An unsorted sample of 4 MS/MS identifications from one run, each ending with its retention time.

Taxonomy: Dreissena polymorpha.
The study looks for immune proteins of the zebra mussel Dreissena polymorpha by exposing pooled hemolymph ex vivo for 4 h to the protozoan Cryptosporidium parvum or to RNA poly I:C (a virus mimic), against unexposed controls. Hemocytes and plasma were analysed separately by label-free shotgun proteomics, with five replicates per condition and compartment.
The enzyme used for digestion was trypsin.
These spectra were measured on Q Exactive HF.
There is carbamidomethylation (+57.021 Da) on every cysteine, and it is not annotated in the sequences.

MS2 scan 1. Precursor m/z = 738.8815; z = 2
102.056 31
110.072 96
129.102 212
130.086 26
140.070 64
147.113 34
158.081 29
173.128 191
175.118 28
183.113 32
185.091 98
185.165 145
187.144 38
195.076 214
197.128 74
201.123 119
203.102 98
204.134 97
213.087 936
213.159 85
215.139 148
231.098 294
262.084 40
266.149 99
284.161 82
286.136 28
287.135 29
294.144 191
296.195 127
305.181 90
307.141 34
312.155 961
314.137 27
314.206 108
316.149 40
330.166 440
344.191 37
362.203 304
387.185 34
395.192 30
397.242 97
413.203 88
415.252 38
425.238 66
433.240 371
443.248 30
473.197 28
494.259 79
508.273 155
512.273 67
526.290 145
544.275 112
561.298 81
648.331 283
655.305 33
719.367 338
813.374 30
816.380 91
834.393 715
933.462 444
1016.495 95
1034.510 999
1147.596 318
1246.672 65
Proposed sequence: ETVITVDASQAGTGK
Confidence in the match: 99%
Alternatives: none in contention
Peak labels: 1034.510 [y11], 312.155 [b3-H2O], 213.087 [b2-H2O], 834.393 [y9], 933.462 [y10], 330.166 [b3], 433.240 [y5], 719.367 [y8], 1147.596 [y12], 362.203 [y4], 231.098 [b2], 648.331 [y7], 129.102 [y1-H2O], 173.128 [internal-TV-CO], 215.139 [internal-IT], 185.165 [internal-VI-CO], 526.290 [b5-H2O], 296.195 [internal-TVI-H2O], 201.123 [internal-TV], 544.275 [y6-NH3], 314.206 [internal-TVI], 203.102 [a2], 204.134 [y2], 1016.495 [y11-H2O], 816.380 [y9-H2O], 305.181 [y3], 213.159 [internal-VI], 561.298 [y6], 197.128 [internal-IT-H2O], 425.238 [b4-H2O], 1246.672 [y13], 316.149 [internal-TVD], 187.144 [internal-IT-CO], 415.252 [a4], 344.191 [y4-H2O], 147.113 [y1], 387.185 [internal-TVDA], 183.113 [internal-TV-H2O], 102.056 [a1], 443.248 [b4], 287.135 [internal-ASQ], 130.086 [y1-NH3]
Recorded at 43.7 min

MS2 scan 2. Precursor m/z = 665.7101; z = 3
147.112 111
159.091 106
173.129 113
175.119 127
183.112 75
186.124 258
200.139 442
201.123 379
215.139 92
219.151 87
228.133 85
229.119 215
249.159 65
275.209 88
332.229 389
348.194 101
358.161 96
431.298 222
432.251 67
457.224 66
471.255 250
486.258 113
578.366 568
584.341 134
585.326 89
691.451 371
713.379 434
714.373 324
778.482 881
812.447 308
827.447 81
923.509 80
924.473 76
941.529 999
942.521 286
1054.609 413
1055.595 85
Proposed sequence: NLKDLEVELYSIFVGKK
Confidence in the match: 99%
Alternatives: none in contention
Peak labels: 778.482 [y7], 578.366 [y5], 200.139 [a2], 713.379 [b6], 332.229 [y3], 201.123 [internal-SI], 691.451 [y6], 812.447 [b7], 186.124 [internal-GK], 471.255 [b4], 431.298 [y4], 229.119 [internal-DL], 584.341 [b5], 173.129 [internal-SI-CO], 486.258 [internal-KDLE], 147.112 [y1], 348.194 [b6-H2O++], 358.161 [internal-DLE], 275.209 [y2], 228.133 [b2], 924.473 [b8-NH3], 183.112 [internal-SI-H2O]
Recorded at 86.7 min

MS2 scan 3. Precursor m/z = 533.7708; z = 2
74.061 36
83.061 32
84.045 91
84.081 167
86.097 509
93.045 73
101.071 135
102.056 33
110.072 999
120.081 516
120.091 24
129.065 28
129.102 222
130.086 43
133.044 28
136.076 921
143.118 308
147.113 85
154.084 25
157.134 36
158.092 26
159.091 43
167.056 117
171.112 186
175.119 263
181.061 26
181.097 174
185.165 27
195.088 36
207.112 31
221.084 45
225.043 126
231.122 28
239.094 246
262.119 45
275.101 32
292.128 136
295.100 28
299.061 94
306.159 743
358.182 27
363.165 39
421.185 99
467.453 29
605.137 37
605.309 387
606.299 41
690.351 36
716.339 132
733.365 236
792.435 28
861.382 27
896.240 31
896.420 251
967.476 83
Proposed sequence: VAYQAIDMR
Confidence in the match: 99%
Alternatives: none in contention
Peak labels: 136.076 [Imm-Y], 306.159 [y2], 86.097 [Imm-L/I], 605.309 [y5], 143.118 [a2], 175.119 [y1], 896.420 [y7], 733.365 [y6], 171.112 [b2], 292.128 [internal-YQ], 101.071 [Imm-Q], 716.339 [y6-NH3], 421.185 [y3], 84.045 [Imm-Q-NH3], 967.476 [y8], 363.165 [internal-AYQ], 358.182 [y6-H2O++], 158.092 [y1-NH3]
Recorded at 45.9 min

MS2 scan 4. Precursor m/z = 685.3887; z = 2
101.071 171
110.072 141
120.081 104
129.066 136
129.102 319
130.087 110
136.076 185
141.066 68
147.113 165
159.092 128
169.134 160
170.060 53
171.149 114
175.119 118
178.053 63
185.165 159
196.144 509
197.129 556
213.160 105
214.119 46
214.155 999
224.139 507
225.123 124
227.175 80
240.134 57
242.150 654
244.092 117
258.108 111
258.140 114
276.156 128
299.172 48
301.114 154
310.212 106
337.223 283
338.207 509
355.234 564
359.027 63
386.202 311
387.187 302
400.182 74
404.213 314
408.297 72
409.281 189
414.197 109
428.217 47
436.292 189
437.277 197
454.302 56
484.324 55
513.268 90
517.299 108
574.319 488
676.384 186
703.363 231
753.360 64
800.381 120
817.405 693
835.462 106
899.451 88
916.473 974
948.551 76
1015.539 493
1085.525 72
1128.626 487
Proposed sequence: QLLVVNEGIQEK
Confidence in the match: 99%
Alternatives: none in contention
Peak labels: 214.155 [a2], 916.473 [y8], 817.405 [y7], 242.150 [b2], 355.234 [b3], 338.207 [b3-NH3], 224.139 [b2-H2O], 1015.539 [y9], 574.319 [y5], 1128.626 [y10], 129.102 [y1-H2O], 404.213 [y3], 386.202 [y3-H2O], 387.187 [y3-NH3], 337.223 [b3-H2O], 703.363 [y6], 437.277 [b4-NH3], 436.292 [b4-H2O], 676.384 [p-H2O++], 101.071 [a1], 147.113 [y1], 185.165 [internal-LV-CO], 301.114 [internal-NEG], 276.156 [y2], 225.123 [b2-NH3], 800.381 [y7-NH3], 244.092 [internal-NE], 258.108 [internal-QE], 130.087 [y1-NH3], 414.197 [internal-NEGI], 517.299 [y4], 835.462 [b8-H2O], 213.160 [internal-LV], 899.451 [y8-NH3], 227.175 [internal-LL], 948.551 [b9-H2O], 400.182 [internal-VNEG], 454.302 [b4], 299.172 [internal-GIQ], 428.217 [internal-EGIQ], 214.119 [internal-VN]
Recorded at 55.4 min